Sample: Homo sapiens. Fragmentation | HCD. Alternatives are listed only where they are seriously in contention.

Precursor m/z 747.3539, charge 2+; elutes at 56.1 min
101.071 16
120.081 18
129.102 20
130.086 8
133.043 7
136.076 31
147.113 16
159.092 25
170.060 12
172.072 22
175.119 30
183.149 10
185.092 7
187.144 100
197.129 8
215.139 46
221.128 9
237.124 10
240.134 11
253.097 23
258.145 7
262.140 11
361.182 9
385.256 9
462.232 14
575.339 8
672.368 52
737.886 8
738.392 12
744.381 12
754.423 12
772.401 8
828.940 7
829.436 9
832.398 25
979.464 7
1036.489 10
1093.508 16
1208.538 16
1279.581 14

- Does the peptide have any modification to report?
  Yes, the peptide carries deamidation on N4 and carbamidomethylation on C8.

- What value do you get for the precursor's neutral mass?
  It is 1492.693 Da, since (m/z − 1.00728) × 2 gives that value.

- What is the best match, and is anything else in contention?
  TLAN[Deamidated]GGFC[Carbamidomethyl]PITGER, probability 99%

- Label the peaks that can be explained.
  120.081 is immonium F; 133.043 is immonium C(cam); 175.119 is y1; 187.144 is a2; 197.129 is b2-H2O; 215.139 is b2; 361.182 is y3; 462.232 is y4; 672.368 is y6; 832.398 is y7; 979.464 is y8; 1036.489 is y9; 1093.508 is y10; 1208.538 is y11; 1279.581 is y12

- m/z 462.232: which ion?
  That's y4 at m/z 462.232, in other words the last 4 residues (TGER), charge 1+.

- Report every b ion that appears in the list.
  b2.

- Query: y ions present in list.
  y1, y3, y4, y6, y7, y8, y9, y10, y11 and y12.

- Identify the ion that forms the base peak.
  That's a2 at m/z 187.144, in other words the first 2 residues (TL), charge 1+, minus CO.